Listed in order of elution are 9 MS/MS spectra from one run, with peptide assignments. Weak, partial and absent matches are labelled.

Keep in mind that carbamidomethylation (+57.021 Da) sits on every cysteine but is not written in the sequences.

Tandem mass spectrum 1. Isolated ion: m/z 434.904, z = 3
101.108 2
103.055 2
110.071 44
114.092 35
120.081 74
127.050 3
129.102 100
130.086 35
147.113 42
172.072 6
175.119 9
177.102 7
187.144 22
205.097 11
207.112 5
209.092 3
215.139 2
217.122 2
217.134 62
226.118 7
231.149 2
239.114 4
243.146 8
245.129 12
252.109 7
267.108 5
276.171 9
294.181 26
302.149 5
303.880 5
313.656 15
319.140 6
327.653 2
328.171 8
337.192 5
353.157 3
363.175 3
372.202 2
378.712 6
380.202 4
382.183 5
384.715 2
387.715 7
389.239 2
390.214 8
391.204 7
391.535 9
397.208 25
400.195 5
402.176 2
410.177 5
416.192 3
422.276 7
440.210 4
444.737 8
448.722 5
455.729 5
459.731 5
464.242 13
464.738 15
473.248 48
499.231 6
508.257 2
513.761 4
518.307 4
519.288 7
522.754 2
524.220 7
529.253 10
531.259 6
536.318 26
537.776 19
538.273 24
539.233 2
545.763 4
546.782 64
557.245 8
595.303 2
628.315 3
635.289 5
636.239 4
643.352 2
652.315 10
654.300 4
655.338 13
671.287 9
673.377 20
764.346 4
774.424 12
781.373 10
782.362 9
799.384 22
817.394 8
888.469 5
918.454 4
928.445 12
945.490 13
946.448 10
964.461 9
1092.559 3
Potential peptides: unidentified

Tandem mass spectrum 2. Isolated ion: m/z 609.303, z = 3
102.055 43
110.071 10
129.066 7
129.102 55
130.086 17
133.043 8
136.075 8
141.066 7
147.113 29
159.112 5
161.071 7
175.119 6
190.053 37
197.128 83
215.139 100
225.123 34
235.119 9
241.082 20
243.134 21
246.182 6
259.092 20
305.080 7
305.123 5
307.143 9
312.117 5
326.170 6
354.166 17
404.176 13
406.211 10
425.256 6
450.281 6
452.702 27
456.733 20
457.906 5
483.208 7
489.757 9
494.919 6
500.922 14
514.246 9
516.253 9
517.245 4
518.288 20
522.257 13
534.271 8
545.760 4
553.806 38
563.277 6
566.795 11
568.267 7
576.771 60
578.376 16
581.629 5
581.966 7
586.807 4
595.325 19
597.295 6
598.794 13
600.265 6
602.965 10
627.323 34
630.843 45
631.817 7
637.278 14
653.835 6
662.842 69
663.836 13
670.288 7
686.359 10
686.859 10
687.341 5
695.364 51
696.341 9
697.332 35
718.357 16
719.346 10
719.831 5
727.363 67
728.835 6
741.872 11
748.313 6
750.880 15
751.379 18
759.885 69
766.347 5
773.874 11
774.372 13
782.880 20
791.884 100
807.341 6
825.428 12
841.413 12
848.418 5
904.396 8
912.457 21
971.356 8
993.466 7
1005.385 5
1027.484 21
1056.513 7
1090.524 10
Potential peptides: not identified

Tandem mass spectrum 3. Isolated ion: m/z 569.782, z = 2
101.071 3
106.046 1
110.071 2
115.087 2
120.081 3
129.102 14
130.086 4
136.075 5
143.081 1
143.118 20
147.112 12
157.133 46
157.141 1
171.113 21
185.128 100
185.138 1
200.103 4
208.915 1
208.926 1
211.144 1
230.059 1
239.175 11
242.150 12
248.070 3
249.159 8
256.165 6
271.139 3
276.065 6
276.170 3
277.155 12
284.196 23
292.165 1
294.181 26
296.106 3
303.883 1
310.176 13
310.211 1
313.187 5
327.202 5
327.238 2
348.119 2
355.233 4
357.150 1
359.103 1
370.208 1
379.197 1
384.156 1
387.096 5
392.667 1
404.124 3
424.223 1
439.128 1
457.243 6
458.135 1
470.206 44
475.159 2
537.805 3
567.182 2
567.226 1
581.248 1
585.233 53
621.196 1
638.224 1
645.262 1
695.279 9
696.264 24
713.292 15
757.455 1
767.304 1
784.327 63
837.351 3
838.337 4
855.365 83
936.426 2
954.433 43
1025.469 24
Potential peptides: no confident match

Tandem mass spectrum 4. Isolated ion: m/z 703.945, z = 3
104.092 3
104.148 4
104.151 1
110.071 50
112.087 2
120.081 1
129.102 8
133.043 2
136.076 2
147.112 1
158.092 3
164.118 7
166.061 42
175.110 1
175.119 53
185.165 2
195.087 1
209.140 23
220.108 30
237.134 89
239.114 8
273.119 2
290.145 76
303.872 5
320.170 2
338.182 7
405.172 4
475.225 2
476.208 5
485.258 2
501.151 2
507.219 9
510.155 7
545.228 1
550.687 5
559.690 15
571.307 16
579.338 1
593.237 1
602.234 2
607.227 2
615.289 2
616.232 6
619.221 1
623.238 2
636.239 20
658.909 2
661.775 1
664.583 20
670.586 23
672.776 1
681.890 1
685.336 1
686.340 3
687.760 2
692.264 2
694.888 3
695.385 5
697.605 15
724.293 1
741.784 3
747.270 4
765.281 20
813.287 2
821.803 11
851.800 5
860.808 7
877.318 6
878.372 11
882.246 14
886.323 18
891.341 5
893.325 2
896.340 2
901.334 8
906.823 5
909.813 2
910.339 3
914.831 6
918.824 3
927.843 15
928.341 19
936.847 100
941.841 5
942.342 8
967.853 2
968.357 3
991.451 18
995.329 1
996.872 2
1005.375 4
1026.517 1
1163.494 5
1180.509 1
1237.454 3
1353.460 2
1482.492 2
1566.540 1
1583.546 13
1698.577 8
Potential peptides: none found

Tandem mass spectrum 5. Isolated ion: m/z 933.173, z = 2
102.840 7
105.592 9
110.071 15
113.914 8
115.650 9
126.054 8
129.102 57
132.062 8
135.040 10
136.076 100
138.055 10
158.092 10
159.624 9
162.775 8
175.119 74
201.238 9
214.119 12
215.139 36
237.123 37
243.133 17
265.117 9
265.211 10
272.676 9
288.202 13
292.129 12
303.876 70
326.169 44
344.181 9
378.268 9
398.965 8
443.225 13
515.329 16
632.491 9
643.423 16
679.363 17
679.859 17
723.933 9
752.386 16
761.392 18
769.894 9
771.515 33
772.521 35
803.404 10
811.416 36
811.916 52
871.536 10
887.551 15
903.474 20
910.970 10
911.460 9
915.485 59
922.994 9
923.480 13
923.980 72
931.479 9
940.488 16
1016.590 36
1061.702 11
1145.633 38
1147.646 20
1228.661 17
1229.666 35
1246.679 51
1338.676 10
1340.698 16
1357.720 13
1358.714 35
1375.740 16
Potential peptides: not identified

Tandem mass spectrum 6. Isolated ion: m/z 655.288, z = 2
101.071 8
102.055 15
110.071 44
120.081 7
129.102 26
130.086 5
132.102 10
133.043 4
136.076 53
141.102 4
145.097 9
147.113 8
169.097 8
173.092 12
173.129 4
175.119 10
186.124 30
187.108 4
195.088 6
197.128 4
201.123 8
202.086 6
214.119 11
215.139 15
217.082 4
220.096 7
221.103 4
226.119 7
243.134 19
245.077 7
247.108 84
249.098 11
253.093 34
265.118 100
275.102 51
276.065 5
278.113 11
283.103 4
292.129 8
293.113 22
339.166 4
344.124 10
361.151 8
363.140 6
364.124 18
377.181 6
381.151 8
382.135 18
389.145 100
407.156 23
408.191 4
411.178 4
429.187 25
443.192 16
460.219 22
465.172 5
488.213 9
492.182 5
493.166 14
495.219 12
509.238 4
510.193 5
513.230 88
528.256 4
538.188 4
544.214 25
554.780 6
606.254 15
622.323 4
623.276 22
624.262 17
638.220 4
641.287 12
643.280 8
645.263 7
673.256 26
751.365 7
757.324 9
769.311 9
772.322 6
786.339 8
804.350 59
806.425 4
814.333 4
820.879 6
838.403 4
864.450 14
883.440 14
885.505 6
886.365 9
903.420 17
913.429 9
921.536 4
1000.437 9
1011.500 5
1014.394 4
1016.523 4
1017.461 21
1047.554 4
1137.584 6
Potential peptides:
#1 EYNVYQHDEL: 95%
Explained intensity: 63%
Backbone bonds with an ion: 6 of 9
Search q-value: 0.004
Labelled peaks:
- 101.071: imm. Q
- 102.055: a1+
- 110.071: imm. H
- 132.102: y1+
- 136.076: imm. Y
- 186.124: internal NV-CO
- 214.119: internal NV
- 217.082: internal DE-CO
- 243.134: y2-H2O+
- 245.077: internal DE
- 253.093: internal HD
- 265.118: a2+
- 275.102: b2-H2O+
- 278.113: internal YN
- 292.129: internal YQ
- 293.113: b2+
- 364.124: internal HDE-H2O
- 377.181: internal YNV
- 381.151: internal QHD
- 382.135: internal HDE
- 389.145: b3-H2O+
- 407.156: b3+
- 429.187: internal YQH
- 488.213: b4-H2O+
- 495.219: y4-H2O+
- 509.238: y8++
- 510.193: internal QHDE
- 513.230: y4+
- 528.256: internal VYQH
- 544.214: internal YQHD
- 623.276: y5-H2O+
- 624.262: y5-NH3+
- 641.287: y5+
- 786.339: y6-H2O+
- 804.350: y6+
- 903.420: y7+
- 1000.437: y8-NH3+
- 1017.461: y8+

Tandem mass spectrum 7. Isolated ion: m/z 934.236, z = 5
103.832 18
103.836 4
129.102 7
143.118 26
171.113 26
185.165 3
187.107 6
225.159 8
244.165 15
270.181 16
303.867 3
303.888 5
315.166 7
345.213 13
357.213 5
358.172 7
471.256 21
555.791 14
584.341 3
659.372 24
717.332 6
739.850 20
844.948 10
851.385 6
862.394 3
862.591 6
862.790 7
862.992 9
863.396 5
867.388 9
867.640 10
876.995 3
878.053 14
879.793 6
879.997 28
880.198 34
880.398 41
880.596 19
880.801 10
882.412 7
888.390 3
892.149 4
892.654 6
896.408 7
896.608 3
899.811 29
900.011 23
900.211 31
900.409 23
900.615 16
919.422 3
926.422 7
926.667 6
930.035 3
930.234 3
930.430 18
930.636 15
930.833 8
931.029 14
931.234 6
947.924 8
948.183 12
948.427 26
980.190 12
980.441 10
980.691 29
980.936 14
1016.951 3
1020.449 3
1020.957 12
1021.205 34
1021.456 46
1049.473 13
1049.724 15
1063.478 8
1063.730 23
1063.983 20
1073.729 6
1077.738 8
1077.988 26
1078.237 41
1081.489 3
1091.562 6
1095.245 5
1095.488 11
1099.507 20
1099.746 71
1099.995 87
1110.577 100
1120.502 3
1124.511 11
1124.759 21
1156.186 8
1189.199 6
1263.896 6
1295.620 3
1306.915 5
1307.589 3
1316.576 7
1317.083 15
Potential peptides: no peptide assigned

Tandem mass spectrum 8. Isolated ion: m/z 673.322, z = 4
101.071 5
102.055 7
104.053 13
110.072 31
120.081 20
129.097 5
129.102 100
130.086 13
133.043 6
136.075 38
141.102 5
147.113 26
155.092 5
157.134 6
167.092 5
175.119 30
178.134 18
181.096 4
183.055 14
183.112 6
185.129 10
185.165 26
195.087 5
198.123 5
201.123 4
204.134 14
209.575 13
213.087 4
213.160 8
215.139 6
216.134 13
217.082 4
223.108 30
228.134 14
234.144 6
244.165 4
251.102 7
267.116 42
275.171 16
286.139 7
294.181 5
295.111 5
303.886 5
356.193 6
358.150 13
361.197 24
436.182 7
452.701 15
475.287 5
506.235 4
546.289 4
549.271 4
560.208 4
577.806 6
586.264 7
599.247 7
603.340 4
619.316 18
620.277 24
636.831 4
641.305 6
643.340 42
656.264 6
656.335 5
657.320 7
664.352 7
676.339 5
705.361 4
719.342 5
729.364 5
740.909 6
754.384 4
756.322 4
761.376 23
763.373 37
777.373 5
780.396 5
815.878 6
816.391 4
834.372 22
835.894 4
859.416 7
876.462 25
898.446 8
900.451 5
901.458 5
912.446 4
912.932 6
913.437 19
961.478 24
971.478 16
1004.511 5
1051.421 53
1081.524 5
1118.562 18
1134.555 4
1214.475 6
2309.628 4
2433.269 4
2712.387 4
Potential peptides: no peptide assigned

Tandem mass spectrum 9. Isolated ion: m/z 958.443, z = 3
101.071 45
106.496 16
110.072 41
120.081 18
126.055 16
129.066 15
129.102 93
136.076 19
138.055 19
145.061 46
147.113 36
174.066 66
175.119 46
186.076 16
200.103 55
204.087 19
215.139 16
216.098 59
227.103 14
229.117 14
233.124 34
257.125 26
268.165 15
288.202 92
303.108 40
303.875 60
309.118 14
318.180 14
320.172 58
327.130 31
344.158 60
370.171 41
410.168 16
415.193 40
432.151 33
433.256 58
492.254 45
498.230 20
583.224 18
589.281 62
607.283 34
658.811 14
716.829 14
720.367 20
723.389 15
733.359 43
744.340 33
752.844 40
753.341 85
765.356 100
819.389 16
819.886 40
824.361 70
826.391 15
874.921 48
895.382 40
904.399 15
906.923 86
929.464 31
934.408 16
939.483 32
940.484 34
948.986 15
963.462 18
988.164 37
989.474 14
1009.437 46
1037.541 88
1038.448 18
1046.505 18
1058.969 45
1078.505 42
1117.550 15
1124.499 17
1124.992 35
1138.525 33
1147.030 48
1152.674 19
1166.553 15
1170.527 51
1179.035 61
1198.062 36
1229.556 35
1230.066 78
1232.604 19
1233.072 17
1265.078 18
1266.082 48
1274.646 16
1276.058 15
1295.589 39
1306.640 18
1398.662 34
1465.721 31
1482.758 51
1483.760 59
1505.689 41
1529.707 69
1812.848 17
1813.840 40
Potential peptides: unidentified

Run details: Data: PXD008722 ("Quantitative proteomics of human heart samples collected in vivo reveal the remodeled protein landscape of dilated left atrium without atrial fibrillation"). Material from Homo sapiens was analysed. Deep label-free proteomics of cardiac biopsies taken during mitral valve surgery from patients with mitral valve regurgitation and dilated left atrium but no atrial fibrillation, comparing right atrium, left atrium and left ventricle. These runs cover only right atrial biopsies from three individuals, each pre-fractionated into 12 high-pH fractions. Conditions of this sample: material: right atrium biopsy; clinical group: mitral valve regurgitation; fraction: 10. The digesting enzyme was trypsin. Fragment spectra were generated by HCD and measured on Q Exactive.